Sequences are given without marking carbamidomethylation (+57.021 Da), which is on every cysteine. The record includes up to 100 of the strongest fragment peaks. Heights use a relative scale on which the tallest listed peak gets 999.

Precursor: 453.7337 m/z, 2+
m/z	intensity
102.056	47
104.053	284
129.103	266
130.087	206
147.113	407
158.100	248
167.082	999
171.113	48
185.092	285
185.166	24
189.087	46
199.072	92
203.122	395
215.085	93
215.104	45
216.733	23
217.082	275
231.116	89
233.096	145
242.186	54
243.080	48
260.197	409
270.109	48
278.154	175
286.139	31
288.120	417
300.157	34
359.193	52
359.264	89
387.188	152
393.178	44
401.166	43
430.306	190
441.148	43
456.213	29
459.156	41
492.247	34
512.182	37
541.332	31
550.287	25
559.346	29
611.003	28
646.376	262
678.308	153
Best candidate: EMSEAVLK
Certainty: secure
Molecular formula: C38H67N9O14S; Theoretical neutral mass: 905.4528 Da; Share of listed intensity explained: 49%; Stretches of unproven order: E1-M2
Ion assignments: 288.120 is internal SEA; 260.197 is y2; 147.113 is y1; 104.053 is Imm-M; 129.103 is y1-H2O; 646.376 is y6; 130.087 is y1-NH3; 430.306 is y4; 387.188 is internal SEAV; 233.096 is a2; 359.264 is y3; 242.186 is y2-H2O; 270.109 is internal SEA-H2O; 243.080 is b2-H2O; 102.056 is a1; 459.156 is b4-H2O; 300.157 is internal EAV; 541.332 is y5-H2O; 559.346 is y5

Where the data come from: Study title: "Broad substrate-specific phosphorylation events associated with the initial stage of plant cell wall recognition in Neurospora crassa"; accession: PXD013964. The sample derives from Neurospora crassa. Recorded for this sample: strain: FGSC 2489; genotype: wild type; medium: Vogel's salts, pre-grown on 2% sucrose; treatment: cellobiose; dose: 0.5%; time: 2 minute. Protein cleavage by trypsin. Instrument for these spectra: Q Exactive.